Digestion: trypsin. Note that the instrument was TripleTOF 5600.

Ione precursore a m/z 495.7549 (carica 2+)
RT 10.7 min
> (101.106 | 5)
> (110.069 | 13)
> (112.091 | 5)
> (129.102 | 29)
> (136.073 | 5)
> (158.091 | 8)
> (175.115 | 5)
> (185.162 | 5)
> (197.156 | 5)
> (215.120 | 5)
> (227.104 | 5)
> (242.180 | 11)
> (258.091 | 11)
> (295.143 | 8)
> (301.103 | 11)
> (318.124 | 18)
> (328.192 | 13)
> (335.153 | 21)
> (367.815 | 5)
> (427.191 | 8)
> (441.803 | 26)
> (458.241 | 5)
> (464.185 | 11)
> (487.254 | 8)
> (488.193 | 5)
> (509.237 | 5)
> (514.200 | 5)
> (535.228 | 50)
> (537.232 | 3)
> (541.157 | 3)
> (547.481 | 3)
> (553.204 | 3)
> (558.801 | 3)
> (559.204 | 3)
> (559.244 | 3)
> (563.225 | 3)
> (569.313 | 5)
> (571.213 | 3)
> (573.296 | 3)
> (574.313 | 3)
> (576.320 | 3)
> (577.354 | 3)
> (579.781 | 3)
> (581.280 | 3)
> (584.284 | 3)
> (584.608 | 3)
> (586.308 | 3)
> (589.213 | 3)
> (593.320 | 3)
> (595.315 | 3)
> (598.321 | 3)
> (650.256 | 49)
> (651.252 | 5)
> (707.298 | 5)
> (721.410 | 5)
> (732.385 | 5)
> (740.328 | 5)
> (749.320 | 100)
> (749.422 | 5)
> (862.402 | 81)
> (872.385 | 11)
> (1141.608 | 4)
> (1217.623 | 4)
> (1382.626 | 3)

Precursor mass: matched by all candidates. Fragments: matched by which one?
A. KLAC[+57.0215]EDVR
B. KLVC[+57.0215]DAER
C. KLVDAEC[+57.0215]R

C, i.e. KLVDAEC[+57.0215]R. Matched b and y fragment ions: 2 for A, 3 for B and 6 for C.

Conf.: high
Peak annotations:
mz,ion
335.153,y(2)
464.185,y(3)
535.228,y(4)
650.256,y(5)
749.320,y(6)
862.402,y(7)
158.091,y(1)-NH3
318.124,y(2)-NH3
101.106,a(1)